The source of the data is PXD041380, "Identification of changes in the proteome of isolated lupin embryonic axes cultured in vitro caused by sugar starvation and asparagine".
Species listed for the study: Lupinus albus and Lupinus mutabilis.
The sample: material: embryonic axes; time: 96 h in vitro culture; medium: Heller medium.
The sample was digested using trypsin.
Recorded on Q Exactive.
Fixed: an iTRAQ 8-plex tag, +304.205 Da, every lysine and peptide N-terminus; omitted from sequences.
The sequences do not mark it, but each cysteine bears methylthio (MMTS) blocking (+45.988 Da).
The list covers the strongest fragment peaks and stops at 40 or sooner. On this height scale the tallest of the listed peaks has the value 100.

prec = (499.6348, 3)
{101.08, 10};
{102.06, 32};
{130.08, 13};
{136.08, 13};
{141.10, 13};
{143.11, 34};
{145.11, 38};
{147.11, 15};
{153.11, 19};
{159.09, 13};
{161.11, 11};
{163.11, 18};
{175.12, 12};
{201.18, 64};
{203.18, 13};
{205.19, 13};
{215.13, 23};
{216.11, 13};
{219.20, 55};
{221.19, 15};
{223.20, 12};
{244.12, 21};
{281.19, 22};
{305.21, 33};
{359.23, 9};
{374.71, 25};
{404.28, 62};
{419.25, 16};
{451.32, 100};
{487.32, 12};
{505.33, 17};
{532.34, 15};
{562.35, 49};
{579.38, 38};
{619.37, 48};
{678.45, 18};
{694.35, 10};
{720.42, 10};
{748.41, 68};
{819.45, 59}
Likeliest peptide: VTNEAVQK (confidence 99%)
PTMs: only the fixed ones
Chemical formula: C51[13C]14H113N17[15N]2O20
Monoisotopic mass: 1495.8820 Da
Precursor error: +0.4 ppm
Matched intensity: 48%
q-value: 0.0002
Residues the ladder does not order: none
Ions assigned:
305.21 cleaved tag
404.28 b1
451.32 y1
487.32 b2-H2O
505.33 b2
562.35 y2-NH3
579.38 y2
619.37 b3
678.45 y3
720.42 a4
748.41 b4
819.45 b5